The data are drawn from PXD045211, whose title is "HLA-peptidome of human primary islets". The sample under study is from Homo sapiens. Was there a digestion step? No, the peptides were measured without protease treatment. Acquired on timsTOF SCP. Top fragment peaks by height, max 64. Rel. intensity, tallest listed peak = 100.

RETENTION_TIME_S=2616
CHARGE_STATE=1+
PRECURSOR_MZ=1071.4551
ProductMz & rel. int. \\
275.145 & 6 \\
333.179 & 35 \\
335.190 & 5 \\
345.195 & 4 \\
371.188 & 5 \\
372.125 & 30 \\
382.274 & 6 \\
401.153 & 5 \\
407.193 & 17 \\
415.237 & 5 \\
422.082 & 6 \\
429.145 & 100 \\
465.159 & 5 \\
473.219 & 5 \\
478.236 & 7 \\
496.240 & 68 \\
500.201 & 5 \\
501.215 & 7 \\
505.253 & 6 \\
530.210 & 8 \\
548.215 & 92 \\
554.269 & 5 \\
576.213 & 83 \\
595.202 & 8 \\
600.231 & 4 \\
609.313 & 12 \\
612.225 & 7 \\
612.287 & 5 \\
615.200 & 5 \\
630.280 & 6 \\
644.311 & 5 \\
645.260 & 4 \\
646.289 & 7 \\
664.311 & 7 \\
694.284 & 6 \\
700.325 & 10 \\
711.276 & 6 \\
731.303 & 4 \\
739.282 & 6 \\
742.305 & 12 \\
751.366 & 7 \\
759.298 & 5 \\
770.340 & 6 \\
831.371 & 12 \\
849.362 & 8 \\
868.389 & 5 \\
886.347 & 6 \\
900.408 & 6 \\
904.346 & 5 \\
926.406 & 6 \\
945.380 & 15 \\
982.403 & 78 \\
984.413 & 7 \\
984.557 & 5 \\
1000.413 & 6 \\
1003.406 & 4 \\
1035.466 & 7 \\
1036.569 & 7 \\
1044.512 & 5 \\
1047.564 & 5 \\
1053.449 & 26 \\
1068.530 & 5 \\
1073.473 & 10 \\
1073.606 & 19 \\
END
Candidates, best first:
* (-17.03)-QEMGFYKDA, high, 99%
Mods: cyclisation to pyroglutamate on the N-terminus
Molecular formula: C48H66N10O16S
Precursor error: +9.3 ppm
Backbone bonds with an ion: 6 of 8
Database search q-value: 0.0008
Source protein: Spectrin beta chain, non-erythrocytic 1 (SPTBN1, Q01082)
Organism: Homo sapiens
Neutral mass: 1070.448 Da
Residues the ladder does not order: Q1-E2, K7-D8
Fragment assignments:
| m/z | ion |
|---|---|
| 429.145 | b4 |
| 548.215 | a5 |
| 576.213 | b5 |
| 982.403 | b8 |
| 496.240 | y4 |
| 333.179 | y3 |
| 372.125 | b3 |
| 1053.449 | precursor-18 |
| 407.193 | internal-YKD |
| 831.371 | y7 |
| 700.325 | y6 |
| 849.362 | b7-18 |
| 478.236 | y4-18 |
| 711.276 | a6 |
| 739.282 | b6 |
| 554.269 | internal-FYKD |
| 401.153 | a4 |